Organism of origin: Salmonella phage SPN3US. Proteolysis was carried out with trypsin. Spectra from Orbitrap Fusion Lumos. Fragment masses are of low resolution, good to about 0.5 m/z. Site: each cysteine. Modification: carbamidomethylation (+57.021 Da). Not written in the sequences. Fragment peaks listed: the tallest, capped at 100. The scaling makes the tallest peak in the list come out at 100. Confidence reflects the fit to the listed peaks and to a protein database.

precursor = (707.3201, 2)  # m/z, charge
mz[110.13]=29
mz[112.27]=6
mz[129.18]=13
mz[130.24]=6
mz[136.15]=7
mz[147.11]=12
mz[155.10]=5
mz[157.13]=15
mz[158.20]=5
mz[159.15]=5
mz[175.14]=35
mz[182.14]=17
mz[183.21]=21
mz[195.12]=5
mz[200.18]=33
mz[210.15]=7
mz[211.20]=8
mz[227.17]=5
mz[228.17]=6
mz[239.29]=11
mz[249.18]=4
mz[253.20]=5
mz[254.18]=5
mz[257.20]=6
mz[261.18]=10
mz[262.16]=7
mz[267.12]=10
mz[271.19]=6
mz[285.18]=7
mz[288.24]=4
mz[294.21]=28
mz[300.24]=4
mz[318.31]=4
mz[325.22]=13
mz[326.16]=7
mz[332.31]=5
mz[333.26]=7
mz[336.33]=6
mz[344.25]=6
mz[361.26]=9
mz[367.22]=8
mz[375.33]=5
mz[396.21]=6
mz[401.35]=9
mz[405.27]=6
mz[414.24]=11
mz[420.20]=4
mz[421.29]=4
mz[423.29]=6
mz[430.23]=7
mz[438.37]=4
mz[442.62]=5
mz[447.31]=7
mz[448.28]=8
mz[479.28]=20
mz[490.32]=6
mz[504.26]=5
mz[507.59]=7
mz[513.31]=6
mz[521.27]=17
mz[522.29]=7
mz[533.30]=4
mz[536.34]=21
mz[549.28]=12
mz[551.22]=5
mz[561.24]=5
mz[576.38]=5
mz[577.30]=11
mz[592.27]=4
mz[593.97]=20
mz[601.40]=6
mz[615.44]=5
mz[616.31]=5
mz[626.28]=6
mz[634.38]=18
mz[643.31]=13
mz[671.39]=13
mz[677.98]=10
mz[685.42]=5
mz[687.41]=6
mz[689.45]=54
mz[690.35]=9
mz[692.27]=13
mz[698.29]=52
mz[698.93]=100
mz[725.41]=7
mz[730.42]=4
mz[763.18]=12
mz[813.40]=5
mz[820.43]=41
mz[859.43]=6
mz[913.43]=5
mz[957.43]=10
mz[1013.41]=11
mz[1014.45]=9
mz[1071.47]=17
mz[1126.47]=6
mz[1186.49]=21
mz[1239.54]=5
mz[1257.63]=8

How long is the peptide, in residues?
The peptide has 12 residues.

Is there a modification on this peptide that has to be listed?
Modifications to report: none.

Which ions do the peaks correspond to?
imm(H) at 110.13 | y1-H2O at 157.13 | y1 at 175.14 | a2 at 200.18 | b2-H2O at 210.15 | b2-NH3 at 211.20 | b2 at 228.17 | b3-H2O at 325.22 | y2-NH3 at 344.25 | y2 at 361.26 | y7^2 at 479.28 | y3-NH3 at 504.26 | y3 at 521.27 | y3+i at 522.29 | y9^2 at 536.34 | b6-NH3 at 577.30 | y10^2 at 593.97 | y4-H2O at 616.31 | y4 at 634.38 | y11^2 at 643.31 | y5-H2O at 687.41 | b7-NH3 at 692.27 | precursor-H2O^2 at 698.29 | y6 at 820.43 | y7 at 957.43 | y8 at 1014.45 | y9 at 1071.47 | y10 at 1186.49 | b11 at 1239.54

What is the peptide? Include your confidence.
QVDGGHDALCWR, probability 99%